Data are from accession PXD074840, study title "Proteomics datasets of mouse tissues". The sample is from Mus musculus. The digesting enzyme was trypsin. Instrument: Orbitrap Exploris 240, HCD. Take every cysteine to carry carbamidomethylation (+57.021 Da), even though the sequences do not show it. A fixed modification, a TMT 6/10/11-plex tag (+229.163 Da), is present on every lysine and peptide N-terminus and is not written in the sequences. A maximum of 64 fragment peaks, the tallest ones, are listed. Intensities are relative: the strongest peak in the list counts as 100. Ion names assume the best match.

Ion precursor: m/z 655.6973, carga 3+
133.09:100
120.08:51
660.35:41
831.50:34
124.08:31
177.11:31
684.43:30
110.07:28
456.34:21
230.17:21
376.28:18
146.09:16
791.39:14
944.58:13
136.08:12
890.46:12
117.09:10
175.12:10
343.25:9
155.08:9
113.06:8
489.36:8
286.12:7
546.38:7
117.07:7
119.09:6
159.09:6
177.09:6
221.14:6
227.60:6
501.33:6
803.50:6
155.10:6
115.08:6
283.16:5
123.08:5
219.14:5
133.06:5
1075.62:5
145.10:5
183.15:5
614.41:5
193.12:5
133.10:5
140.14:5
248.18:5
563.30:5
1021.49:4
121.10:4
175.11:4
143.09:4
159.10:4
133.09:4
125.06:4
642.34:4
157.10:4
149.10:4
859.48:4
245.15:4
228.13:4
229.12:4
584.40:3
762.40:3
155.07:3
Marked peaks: imm F = 120.08; y6 = 660.35; b5 = 831.50; b4 = 684.43; b2 = 456.34; tag ion = 230.17; y7 = 791.39; b6 = 944.58; y8 = 890.46; y1 = 175.12; b1 = 343.25; int. MPG = 286.12; a5 = 803.50; b7 = 1075.62; y5 = 563.30; y9 = 1021.49; y6-18 = 642.34
Top candidate: LLPMFLMVMPGMISR (99%)
Modified residues: only the fixed ones | Monoisotopic mass: 1964.0687 Da | Precursor mass error: +0.7 ppm